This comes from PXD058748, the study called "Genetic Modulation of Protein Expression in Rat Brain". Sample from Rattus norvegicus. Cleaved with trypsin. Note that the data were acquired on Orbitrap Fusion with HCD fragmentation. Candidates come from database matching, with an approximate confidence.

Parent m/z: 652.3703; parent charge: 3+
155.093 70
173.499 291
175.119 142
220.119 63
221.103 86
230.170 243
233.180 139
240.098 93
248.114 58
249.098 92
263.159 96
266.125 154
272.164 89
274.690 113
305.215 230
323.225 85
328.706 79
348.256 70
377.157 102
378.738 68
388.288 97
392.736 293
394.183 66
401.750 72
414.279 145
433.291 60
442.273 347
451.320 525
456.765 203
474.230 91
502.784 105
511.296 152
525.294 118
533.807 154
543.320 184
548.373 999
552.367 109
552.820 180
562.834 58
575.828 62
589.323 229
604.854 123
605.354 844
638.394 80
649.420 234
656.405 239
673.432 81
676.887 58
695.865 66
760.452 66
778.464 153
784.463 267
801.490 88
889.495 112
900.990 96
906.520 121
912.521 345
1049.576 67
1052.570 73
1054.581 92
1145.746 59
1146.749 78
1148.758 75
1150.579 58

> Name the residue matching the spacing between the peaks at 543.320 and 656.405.
Here the gap is 113.085, a match for leucine or isoleucine (L/I) with its residue mass of 113.084.

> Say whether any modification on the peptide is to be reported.
Yes, list a TMTpro tag on the N-terminus and a TMTpro tag on K11.

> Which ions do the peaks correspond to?
451.320 y1
548.373 y2
274.690 y2(2+)
649.420 y3
778.464 y4
906.520 y5
442.273 b1
543.320 b2
272.164 b2(2+)
656.405 b3
328.706 b3(2+)
784.463 b4
392.736 b4(2+)
912.521 b5
456.765 b5(2+)
1049.576 b6
525.294 b6(2+)
589.323 b7(2+)
760.452 y4-H2O
889.495 y5-NH3
263.159 b2-H2O(2+)
638.394 b3-H2O
414.279 a1
266.125 QH internal
394.183 QQH internal
305.215 tag ion

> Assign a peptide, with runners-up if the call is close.
(tmtpro)-HTLQQHQETPK(tmtpro), 0.99

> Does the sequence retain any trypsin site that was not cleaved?
It has none.

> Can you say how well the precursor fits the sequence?
The expected m/z is 652.3700, making the error +0.5 ppm.

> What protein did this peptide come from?
Nuclear FMR1 interacting protein 2 (Nufip2, D3ZC82), residues 79 to 89.

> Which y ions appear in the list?
y1, y2, y3, y4 and y5.